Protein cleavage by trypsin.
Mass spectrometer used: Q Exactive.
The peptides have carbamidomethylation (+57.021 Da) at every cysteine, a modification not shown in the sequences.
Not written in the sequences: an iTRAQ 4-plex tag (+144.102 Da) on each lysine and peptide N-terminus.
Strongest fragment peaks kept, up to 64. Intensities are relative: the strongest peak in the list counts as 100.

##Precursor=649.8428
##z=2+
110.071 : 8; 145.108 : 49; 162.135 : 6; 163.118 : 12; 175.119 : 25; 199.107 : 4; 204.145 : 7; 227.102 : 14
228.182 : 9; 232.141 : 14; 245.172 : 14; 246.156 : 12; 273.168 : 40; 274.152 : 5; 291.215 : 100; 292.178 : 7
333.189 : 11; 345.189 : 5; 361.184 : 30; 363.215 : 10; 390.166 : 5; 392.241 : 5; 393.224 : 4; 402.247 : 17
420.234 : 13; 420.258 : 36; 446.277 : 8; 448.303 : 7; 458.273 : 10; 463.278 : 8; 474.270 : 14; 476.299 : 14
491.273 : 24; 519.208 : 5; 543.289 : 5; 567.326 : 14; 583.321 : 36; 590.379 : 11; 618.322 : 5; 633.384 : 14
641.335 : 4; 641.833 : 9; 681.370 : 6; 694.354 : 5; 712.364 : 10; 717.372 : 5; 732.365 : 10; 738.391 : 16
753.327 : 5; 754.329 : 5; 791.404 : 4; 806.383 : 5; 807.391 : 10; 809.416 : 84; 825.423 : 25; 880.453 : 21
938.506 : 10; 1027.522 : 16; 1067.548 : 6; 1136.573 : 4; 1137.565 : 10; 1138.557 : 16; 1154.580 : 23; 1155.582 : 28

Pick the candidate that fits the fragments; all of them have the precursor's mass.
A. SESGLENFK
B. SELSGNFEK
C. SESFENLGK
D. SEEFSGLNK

Option B: SELSGNFEK.

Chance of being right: 99%
Fragment annotation: 145.108 is cleaved tag; 204.145 is a(1); 232.141 is b(1); 291.215 is y(1); 333.189 is a(2); 361.184 is b(2); 402.247 is y(2)-H2O; 420.258 is y(2); 446.277 is a(3); 474.270 is b(3); 543.289 is b(4)-H2O; 567.326 is y(3); 618.322 is b(5); 641.335 is parent-NH3++; 681.370 is y(4); 732.365 is b(6); 738.391 is y(5); 825.423 is y(6); 938.506 is y(7); 1067.548 is y(8)